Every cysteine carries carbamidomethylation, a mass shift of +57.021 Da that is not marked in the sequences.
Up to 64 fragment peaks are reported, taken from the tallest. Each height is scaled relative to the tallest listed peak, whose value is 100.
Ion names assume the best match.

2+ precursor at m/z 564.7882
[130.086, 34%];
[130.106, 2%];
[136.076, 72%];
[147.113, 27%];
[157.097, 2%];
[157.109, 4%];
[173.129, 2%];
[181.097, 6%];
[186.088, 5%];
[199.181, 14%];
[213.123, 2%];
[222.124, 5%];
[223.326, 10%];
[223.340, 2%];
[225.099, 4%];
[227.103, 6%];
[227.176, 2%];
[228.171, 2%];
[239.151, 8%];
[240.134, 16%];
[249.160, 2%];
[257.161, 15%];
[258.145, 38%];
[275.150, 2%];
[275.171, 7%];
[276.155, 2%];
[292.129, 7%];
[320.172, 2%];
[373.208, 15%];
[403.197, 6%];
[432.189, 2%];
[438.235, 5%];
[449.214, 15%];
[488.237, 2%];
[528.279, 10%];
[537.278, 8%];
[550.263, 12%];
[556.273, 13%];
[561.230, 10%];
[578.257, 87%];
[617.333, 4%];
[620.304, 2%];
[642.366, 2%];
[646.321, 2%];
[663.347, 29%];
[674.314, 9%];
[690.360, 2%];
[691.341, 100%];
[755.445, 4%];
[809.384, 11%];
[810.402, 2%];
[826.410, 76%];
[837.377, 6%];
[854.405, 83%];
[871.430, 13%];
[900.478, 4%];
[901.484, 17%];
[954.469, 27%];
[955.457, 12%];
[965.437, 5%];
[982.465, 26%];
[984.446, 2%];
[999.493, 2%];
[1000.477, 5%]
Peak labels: y1 +K (147.113); y2 +Q (275.171); y3 +Y (438.235); b2 +RY (320.172); b3 +E (449.214); b4 +E (578.257); b5 +L (691.341); b6 +Y (854.405); b7 +Q (982.465); y1-NH3 (130.086); y2-H2O (257.161); y2-NH3 (258.145); b3-NH3 (432.189); b4-NH3 (561.230); b5-NH3 (674.314); b6-NH3 (837.377); b7-NH3 (965.437); a4 (550.263); a5 (663.347); a6 (826.410); a7 (954.469); precursor-NH3²⁺ (556.273); int YQ (292.129); Imm-Y (136.076)
Peptide: RYEELYQK (prob. 99%)
Mods: none
Mass error: +0.6 ppm
Cleavages seen: 6 of 7
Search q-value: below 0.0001
From protein: monodehydroascorbate reductase (NADH) (KK1_014061, A0A151SV13)
Position in protein: 257-264
Precursor neutral mass: 1127.562 Da
Order taken from the database: R1-Y2

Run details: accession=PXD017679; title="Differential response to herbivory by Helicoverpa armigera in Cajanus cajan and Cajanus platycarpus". The origin of the sample is Cajanus cajan. The sample: material: leaf. Protease: trypsin. Acquired on Q Exactive HF.